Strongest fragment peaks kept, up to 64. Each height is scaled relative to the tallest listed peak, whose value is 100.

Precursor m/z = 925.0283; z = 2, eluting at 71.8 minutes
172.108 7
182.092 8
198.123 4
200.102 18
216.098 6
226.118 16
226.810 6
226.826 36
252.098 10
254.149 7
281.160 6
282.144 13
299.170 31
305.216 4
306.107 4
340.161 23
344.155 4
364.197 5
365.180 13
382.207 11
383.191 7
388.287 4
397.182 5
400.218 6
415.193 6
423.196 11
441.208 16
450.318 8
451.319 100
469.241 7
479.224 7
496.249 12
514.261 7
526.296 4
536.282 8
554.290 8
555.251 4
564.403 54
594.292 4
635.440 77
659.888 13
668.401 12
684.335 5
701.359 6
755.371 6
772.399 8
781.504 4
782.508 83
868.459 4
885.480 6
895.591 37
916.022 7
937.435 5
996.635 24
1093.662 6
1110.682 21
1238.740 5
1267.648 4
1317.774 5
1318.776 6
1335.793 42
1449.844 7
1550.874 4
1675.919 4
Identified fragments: {"y1": 451.319, "y4": 782.508, "y3": 635.440, "y2": 564.403, "y9": 1335.793, "y5": 895.591, "b3": 299.170, "y6": 996.635, "int(NPQ)": 340.161, "y7": 1110.682, "b2": 200.102, "int(TNPQ)": 441.208, "int(PQ)": 226.118, "y9-NH3²⁺": 659.888, "b3-NH3": 282.144, "y9²⁺": 668.401, "b5-H2O": 496.249, "b4-H2O": 382.207, "int(PQNTL)": 554.290, "b2-H2O": 182.092, "parent-H2O²⁺": 916.022, "b4-NH3": 383.191, "a2": 172.108, "y10": 1449.844, "b5": 514.261, "b4": 400.218, "y7-NH3": 1093.662, "int(TN)": 216.098, "b3-H2O": 281.160, "y9-NH3": 1318.776, "int(PQNTLF)": 701.359, "y8": 1238.740, "y9-H2O": 1317.774, "b9-NH3": 937.435, "cleaved tag": 305.216, "int(PQ-CO)": 198.123, "y11": 1550.874, "b12-H2O": 1267.648, "b6-NH3": 594.292, "int(QNT)": 344.155}
Call: QAVTNPQNTLFAIK[+304.2071] (confidence 99%)
Molecular formula: C77[13C]7H138N20[15N]2O24; Theoretical neutral mass: 1848.0430 Da; Precursor mass error: -0.5 ppm; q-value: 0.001; Precursor neutral mass: 1848.042 Da; Order not fixed by the main ion series: Q1-A2

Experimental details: The enzyme used for digestion was trypsin. Note that the instrument was Orbitrap Fusion Lumos.